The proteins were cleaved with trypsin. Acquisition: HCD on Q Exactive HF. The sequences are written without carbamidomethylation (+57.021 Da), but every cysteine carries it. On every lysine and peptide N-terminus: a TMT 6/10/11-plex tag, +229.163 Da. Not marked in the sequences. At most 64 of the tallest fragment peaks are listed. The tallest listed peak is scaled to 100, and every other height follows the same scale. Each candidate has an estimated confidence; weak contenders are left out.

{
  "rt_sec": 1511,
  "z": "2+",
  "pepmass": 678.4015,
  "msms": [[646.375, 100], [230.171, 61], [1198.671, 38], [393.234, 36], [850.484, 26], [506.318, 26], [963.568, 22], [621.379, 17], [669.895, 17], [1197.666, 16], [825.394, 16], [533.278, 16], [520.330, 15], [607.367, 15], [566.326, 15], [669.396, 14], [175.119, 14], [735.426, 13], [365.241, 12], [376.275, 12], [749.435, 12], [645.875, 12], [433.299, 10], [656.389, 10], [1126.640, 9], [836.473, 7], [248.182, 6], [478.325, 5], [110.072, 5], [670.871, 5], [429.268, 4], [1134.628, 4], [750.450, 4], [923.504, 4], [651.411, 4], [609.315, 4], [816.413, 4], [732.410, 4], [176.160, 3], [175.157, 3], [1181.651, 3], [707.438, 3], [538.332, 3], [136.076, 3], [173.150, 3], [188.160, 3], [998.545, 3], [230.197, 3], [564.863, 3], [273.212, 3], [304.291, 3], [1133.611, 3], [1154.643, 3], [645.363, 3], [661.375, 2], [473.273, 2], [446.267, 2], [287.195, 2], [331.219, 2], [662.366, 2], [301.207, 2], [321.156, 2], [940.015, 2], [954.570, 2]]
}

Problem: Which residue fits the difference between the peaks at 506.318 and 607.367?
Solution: The match is threonine (T): gap 101.049, residue mass 101.048.

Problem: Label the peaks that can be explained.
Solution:
376.275,y1 +K
433.299,y2 +G
520.330,y3 +S
621.379,y4 +T
749.435,y5 +Q
850.484,y6 +T
963.568,y7 +L
393.234,b1 +Y
506.318,b2 +L
607.367,b3 +T
735.426,b4 +Q
836.473,b5 +T
923.504,b6 +S
732.410,y5-NH3
365.241,a1
478.325,a2
669.396,prec-H2O 2+
136.076,Y immonium
230.171,tag ion
669.895,prec-H2O 2+ M+1

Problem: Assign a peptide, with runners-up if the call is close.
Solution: YLTQTSGK [high, 99%]

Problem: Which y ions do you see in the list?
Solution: y1, y2, y3, y4, y5, y6 and y7.

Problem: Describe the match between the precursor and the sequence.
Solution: Since the calculated m/z is 678.4004, the error works out to +1.6 ppm.